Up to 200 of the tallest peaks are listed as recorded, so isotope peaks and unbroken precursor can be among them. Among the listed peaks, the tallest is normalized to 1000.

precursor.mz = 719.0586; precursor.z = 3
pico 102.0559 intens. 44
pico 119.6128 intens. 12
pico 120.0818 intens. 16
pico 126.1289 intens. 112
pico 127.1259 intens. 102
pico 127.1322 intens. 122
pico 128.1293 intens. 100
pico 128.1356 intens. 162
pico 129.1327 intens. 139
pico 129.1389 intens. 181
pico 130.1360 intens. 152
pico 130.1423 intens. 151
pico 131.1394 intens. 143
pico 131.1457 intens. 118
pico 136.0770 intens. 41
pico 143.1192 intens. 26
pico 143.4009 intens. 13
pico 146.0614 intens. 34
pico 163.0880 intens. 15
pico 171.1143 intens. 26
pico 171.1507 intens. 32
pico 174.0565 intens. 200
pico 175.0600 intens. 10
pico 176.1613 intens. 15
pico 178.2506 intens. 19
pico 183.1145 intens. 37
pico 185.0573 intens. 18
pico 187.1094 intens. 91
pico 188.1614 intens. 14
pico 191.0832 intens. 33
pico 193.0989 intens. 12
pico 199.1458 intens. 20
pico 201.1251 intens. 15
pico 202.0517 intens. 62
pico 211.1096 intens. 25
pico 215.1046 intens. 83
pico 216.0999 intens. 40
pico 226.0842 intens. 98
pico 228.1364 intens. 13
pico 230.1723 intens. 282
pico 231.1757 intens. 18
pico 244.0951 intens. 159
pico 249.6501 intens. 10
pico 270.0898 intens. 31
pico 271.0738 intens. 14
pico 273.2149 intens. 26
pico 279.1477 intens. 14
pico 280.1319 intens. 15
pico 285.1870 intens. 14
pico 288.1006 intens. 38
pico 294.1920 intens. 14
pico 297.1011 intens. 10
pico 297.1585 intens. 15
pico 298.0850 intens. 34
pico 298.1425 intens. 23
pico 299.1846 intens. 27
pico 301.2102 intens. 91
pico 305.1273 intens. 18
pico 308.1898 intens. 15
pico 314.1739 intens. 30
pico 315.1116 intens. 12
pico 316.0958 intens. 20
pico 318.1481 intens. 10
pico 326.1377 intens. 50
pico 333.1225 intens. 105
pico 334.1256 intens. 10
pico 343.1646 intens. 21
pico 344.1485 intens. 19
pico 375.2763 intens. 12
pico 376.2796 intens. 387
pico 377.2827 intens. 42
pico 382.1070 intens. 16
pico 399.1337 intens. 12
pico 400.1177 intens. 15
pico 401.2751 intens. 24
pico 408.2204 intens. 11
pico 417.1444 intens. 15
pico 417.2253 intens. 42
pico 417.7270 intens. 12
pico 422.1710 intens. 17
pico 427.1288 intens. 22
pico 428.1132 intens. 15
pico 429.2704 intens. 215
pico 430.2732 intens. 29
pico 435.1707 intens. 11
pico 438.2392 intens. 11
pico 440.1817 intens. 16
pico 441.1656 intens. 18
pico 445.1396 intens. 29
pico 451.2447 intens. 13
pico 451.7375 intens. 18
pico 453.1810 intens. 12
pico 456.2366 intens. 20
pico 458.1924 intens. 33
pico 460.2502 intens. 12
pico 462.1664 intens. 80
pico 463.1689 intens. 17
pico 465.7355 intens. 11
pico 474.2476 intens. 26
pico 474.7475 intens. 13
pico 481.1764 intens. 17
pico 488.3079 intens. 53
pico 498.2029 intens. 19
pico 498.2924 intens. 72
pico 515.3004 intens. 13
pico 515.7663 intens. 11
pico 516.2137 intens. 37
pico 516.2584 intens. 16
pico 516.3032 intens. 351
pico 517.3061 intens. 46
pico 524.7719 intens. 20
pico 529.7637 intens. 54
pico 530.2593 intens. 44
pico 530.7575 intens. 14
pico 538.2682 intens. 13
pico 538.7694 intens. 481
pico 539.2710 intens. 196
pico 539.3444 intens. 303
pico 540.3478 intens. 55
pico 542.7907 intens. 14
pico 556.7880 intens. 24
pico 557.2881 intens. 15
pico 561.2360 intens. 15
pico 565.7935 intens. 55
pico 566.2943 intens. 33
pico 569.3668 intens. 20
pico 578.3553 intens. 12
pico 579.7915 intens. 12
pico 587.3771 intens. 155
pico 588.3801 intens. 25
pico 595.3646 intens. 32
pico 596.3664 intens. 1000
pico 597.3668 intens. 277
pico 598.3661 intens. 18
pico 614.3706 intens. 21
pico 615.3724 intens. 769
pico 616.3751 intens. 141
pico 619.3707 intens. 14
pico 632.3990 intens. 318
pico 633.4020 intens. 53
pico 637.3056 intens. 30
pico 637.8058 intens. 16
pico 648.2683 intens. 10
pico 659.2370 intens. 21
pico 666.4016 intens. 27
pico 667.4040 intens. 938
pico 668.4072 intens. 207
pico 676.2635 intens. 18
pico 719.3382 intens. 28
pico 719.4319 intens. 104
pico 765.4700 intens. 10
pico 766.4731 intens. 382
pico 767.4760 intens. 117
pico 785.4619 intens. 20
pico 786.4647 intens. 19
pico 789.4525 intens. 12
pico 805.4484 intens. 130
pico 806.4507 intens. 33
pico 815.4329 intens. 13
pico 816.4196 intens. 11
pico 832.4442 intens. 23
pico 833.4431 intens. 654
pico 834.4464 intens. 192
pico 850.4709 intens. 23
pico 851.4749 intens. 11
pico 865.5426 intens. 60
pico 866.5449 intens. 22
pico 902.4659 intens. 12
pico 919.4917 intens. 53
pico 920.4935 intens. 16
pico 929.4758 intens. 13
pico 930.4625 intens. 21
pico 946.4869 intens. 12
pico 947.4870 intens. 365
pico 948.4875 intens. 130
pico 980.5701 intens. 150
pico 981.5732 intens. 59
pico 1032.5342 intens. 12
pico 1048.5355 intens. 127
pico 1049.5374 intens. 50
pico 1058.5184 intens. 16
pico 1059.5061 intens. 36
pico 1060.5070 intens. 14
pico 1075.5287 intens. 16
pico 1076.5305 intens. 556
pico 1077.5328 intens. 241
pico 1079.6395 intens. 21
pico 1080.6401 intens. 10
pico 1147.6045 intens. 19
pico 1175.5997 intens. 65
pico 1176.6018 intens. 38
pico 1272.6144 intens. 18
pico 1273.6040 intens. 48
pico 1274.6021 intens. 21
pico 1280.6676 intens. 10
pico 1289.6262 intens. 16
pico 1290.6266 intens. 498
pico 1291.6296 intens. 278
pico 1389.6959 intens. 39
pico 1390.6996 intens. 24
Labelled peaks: 376.28 [y1 +K(tmt)], 539.34 [y2 +Y], 596.37 [y3 +G], 667.40 [y4 +A], 766.47 [y5 +V], 865.54 [y6 +V], 980.57 [y7 +D], 1079.64 [y8 +V], 301.21 [b1 +(tmt)-A], 429.27 [b2 +Q], 516.30 [b3 +S], 615.37 [b4 +V], 833.44 [b5 +W(diox)], 947.49 [b6 +N], 1076.53 [b7 +E], 1175.60 [b8 +V], 1290.63 [b9 +D], 1389.70 [b10 +V], 578.36 [y3-H2O], 498.29 [b3-H2O], 815.43 [b5-H2O], 816.42 [b5-NH3], 929.48 [b6-H2O], 930.46 [b6-NH3], 1058.52 [b7-H2O], 1059.51 [b7-NH3], 1272.61 [b9-H2O], 1273.60 [b9-NH3], 273.21 [a1], 401.28 [a2], 488.31 [a3], 587.38 [a4], 805.45 [a5], 919.49 [a6], 1048.54 [a7], 1147.60 [a8], 143.12 [VA-CO internal], 171.11 [VA internal], 171.15 [VV-CO internal], 187.11 [SV internal], 199.15 [VV internal], 215.10 [VD internal], 216.10 [QS internal], 226.08 [NE-H2O internal], 228.14 [VAG internal], 244.10 [NE internal], 305.13 [W(diox)N-CO internal], 314.17 [VDV internal], 318.15 [VW(diox) internal], 326.14 [EVD-H2O internal], 333.12 [W(diox)N internal], 343.16 [NEV internal], 344.15 [EVD internal], 458.19 [NEVD internal], 462.17 [W(diox)NE internal], 561.24 [VW(diox)NE internal], 102.06 [immonium E], 136.08 [immonium Y], 230.17 [intact tag], 126.13 [tag reporter], 127.13 [tag reporter], 127.13 [tag reporter], 128.13 [tag reporter], 128.14 [tag reporter], 129.13 [tag reporter], 129.14 [tag reporter], 130.14 [tag reporter], 130.14 [tag reporter], 131.14 [tag reporter], 131.15 [tag reporter], 231.18 [intact tag isotope], 334.13 [W(diox)N internal isotope], 377.28 [y1 isotope], 430.27 [b2 isotope], 463.17 [W(diox)NE internal isotope], 517.31 [b3 isotope], 540.35 [y2 isotope], 588.38 [a4 isotope], 597.37 [y3 isotope], 598.37 [y3 2nd isotope], 616.38 [b4 isotope], 668.41 [y4 isotope], 767.48 [y5 isotope], 806.45 [a5 isotope], 834.45 [b5 isotope], 866.54 [y6 isotope], 920.49 [a6 isotope], 948.49 [b6 isotope], 981.57 [y7 isotope], 1049.54 [a7 isotope], 1060.51 [b7-NH3 isotope], 1077.53 [b7 isotope], 1080.64 [y8 isotope], 1176.60 [b8 isotope], 1274.60 [b9-NH3 isotope], 1291.63 [b9 isotope], 1390.70 [b10 isotope]
Assignment: (tmt)-AQSVW(diox)NEVDVVAGYK(tmt), probable, 90%
Molecular formula: C91[13C]8H153N21[15N]2O30
Share of listed intensity explained: 80%
Bonds covered: 14 of 14
Species: Desulfitobacterium hafniense
Observed mass: 2154.154 Da

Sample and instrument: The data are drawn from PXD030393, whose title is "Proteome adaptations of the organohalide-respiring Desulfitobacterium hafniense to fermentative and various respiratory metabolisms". Organism(s): Desulfitobacterium hafniense DCB-2. Sample details: strain: DCB-2; material: cells; extract: OFF-Gel peptide fraction; fraction: 02. Proteins were cut into peptides with trypsin. Mass spectrometer: Orbitrap Fusion Lumos. Fragmentation method: HCD.